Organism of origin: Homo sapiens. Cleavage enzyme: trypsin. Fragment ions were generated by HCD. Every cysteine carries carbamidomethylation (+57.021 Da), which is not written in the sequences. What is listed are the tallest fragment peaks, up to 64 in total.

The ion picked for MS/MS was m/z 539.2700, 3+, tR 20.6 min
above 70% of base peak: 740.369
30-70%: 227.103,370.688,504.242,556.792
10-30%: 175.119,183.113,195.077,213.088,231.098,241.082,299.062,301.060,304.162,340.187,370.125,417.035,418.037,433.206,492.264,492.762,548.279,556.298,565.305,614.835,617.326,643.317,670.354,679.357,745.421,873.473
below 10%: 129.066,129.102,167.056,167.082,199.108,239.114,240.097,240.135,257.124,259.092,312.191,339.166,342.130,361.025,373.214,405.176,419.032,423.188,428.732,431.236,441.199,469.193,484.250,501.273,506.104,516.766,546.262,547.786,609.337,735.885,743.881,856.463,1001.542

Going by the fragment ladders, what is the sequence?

A precursor at m/z 539.2700 with charge 3+ means a neutral mass of 1614.788 Da.

y ions: C-terminus first, starting mass water plus a proton (19.018):
y1 175.119: +156.101 = R
y2 304.162: +129.043 = E
y3 433.206: +129.044 = E
y4 504.242: +71.036 = A
y5 617.326: +113.084 = L/I
y6 745.421: +128.095 = K
y7 873.473: +128.052 = Q
y8 1001.542: +128.069 = Q
End of the y ladder to MH+: 614.25 = a gap, not read here

The steps fix (614.25 Da)QQKLAEER, where a mass stands for residues that they leave open. Each L may be isoleucine.

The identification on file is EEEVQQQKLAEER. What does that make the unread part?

614.25 = EEEVQ (calculated 614.255)
Its calculated mass is 1614.785 Da, and the precursor gives 1614.788.

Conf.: very high
Peak labels: 175.119: y1 | 231.098: a2 | 241.082: b2-H2O | 257.124: int QQ | 259.092: b2 | 304.162: y2 | 370.125: b3-H2O | 373.214: y6^2+ | 428.732: y7-NH3^2+ | 433.206: y3 | 469.193: b4-H2O | 484.250: int VQQQ | 492.264: y8-H2O^2+ | 492.762: y8-NH3^2+ | 501.273: y8^2+ | 504.242: y4 | 547.786: b9-H2O^2+ | 556.298: y9-H2O^2+ | 565.305: y9^2+ | 614.835: y10^2+ | 617.326: y5 | 670.354: y11-H2O^2+ | 679.357: y11^2+ | 743.881: y12^2+ | 745.421: y6 | 856.463: y7-NH3 | 873.473: y7 | 1001.542: y8